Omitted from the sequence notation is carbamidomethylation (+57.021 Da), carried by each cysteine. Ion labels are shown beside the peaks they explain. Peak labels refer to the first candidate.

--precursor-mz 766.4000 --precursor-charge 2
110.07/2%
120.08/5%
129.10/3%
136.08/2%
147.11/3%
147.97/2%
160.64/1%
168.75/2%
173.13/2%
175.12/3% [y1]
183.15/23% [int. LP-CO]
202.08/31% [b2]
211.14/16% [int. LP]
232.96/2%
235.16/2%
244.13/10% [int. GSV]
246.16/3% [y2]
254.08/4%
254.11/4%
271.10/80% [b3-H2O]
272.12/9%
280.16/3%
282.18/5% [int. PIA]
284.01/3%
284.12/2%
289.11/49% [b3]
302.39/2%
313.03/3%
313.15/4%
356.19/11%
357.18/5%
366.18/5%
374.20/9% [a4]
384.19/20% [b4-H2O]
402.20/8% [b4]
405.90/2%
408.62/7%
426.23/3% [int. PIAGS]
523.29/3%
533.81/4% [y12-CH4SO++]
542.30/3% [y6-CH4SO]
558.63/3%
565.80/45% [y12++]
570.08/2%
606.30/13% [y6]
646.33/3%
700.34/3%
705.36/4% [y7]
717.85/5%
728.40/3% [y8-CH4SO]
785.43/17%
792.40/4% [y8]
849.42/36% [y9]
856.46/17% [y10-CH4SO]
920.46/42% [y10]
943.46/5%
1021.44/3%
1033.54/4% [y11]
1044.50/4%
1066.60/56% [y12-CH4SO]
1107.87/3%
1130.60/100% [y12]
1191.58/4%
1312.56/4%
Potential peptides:
#1 SNSLPIAGSVGM(+15.99)GVAR (prob. 0.99)
Chemical formula: C63H110N20O22S
Calculated monoisotopic mass: 1530.7824 Da
Precursor error: +2.0 ppm
Share of listed intensity explained: 80%
Cleavages seen: 11 of 15
Protein match: Protein Smaug homolog 2 (SAMD4B, Q5PRF9)
Order not fixed by the main ion series: S1-N2, G11-V14

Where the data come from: Derived from Homo sapiens. Acquired with HCD fragmentation.